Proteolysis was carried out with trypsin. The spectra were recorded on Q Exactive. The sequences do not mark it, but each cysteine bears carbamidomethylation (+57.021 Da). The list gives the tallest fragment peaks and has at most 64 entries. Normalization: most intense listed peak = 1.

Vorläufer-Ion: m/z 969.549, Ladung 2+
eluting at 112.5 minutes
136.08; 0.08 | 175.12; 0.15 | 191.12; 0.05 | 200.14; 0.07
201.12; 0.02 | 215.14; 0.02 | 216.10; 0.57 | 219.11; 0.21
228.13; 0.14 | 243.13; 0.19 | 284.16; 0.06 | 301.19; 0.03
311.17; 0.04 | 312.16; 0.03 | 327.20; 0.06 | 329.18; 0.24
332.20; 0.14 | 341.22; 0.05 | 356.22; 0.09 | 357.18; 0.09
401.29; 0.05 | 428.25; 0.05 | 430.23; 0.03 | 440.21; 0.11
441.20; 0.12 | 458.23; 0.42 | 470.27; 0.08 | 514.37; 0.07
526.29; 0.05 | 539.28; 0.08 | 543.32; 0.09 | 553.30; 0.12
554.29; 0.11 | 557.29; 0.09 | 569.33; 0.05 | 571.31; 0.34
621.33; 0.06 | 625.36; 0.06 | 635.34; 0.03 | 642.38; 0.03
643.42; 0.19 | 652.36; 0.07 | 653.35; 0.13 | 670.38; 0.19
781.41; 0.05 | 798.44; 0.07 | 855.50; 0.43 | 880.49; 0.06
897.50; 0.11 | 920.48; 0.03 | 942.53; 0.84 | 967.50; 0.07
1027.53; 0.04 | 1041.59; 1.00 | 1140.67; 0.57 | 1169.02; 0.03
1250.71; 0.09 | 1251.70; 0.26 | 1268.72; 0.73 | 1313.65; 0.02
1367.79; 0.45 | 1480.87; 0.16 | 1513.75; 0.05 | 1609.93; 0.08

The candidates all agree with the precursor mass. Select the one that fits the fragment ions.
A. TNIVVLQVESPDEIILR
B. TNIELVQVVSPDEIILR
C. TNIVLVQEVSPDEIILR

TNIELVQVVSPDEIILR (B).

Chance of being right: 99%
Annotated peaks:
175.12: y1
200.14: int NI-CO
215.14: int IE-CO
216.10: b2
228.13: int NI
243.13: int IE
284.16: int VSP
301.19: a3
311.17: b3-H2O
312.16: b3-NH3
327.20: int VQV
329.18: b3
341.22: int LVQ
356.22: int IEL
357.18: int NIE
401.29: y3
430.23: a4
440.21: b4-H2O
441.20: b4-NH3
458.23: b4
514.37: y4
543.32: a5
553.30: b5-H2O
554.29: b5-NH3
571.31: b5
642.38: a6
643.42: y5
652.36: b6-H2O
653.35: b6-NH3
670.38: b6
781.41: b7-NH3
798.44: b7
855.50: y7
897.50: b8
942.53: y8
1041.59: y9
1140.67: y10
1250.71: y11-H2O
1251.70: y11-NH3
1268.72: y11
1367.79: y12
1480.87: y13
1609.93: y14